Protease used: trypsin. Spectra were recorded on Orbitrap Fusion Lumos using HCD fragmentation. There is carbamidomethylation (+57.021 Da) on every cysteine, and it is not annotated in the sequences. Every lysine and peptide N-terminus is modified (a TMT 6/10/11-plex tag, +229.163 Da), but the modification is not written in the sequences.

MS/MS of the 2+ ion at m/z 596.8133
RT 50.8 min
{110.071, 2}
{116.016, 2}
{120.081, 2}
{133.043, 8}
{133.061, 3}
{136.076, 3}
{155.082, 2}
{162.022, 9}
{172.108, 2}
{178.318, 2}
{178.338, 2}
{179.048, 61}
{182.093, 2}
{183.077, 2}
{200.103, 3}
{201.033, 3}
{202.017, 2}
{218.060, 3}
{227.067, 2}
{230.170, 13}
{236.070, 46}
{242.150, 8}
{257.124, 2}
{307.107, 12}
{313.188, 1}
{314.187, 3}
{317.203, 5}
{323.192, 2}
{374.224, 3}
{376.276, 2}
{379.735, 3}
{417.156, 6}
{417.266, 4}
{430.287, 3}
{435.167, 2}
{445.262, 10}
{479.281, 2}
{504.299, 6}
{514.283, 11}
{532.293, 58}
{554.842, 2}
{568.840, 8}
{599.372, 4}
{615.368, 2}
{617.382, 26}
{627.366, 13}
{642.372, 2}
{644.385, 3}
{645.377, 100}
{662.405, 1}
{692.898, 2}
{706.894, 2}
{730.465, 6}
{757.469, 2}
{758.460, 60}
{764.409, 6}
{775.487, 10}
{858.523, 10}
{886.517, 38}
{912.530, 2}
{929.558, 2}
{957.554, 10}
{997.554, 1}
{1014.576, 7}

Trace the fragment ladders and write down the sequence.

Precursor (2+) at m/z 596.8133: neutral mass 1191.612 Da.

y fragments, read from the C-terminus, starting with one water and one proton (19.018):
y1 179.048: +160.030 = C(+57.02)
y2 236.070: +57.022 = G
y3 307.107: +71.037 = A
y4 435.167: +128.060 = Q
From the final y ion to the whole peptide (MH+): 757.45 = a gap (residues unknown)

b ions read from the N-terminal end; the starting point is a proton (1.007):
b1 317.203: +316.196 = S with the terminal +229.16
b2 374.224: +57.021 = G
b3 445.262: +71.038 = A
b4 532.293: +87.031 = S
b5 645.377: +113.084 = L/I
b6 758.460: +113.083 = L/I
b7 886.517: +128.057 = Q
b8 957.554: +71.037 = A
b9 1014.576: +57.022 = G
Final b -> MH+ less water: 160.03 = C(+57.02)

The matching sequence is SGASILQAGC, which has a calculated mass of 1191.612 Da. The steps do not tell L from I, so the letters chosen there are not shown by the ladders.

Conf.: confident
Peak labels: 645.377 is b5 | 179.048 is y1 | 758.460 is b6 | 532.293 is b4 | 236.070 is y2 | 886.517 is b7 | 617.382 is a5 | 230.170 is whole tag | 627.366 is b5-H2O | 307.107 is y3 | 514.283 is b4-H2O | 957.554 is b8 | 445.262 is b3 | 858.523 is a7 | 133.043 is immonium C(cam) | 242.150 is int. LQ | 1014.576 is b9 | 730.465 is a6 | 504.299 is a4 | 417.156 is y4-H2O | 317.203 is b1 | 417.266 is a3 | 200.103 is int. QA | 374.224 is b2 | 218.060 is y2-H2O | 257.124 is int. QAG | 929.558 is a8 | 435.167 is y4 | 172.108 is int. QA-CO | 313.188 is int. LQA | 997.554 is b9-NH3